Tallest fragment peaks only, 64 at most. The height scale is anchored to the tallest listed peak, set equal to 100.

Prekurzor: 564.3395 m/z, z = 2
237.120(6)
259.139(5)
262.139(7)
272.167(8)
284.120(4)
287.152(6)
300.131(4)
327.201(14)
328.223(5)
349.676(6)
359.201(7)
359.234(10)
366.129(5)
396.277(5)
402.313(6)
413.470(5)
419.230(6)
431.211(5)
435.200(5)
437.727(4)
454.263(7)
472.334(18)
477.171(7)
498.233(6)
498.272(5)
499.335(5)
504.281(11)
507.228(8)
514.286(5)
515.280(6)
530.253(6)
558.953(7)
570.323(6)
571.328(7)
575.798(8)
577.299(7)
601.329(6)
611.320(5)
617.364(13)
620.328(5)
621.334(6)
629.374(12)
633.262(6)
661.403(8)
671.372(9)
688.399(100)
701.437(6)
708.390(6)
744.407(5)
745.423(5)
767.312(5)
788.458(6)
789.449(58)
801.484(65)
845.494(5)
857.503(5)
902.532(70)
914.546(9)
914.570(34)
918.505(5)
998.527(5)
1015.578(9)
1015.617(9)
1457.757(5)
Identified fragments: y4 = 504.281, y5 +L = 617.364, y6 +A = 688.399, y7 +I = 801.484, y8 +L = 914.570, b3 +VNL = 327.201, y6-NH3 = 671.372
Potential peptides:
  VNLIALSLER | 99%
Modified residues: none | Precursor error: -5.8 ppm | Intensity explained: 34% | Bonds covered: 5 of 9 | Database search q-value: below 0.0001 | From protein: eIF-2-alpha kinase activator gcn1 (gcn1, Q10105) | Residues: 860-869 | Taxon: Schizosaccharomyces pombe | Order not fixed by the main ion series: V1-N2, S7-R10

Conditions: The sample was sourced from Schizosaccharomyces pombe 927. Sample details: material: mitochondria; extract: anti-cMyc immunoprecipitate. Protein cleavage by trypsin. Acquired on timsTOF Pro.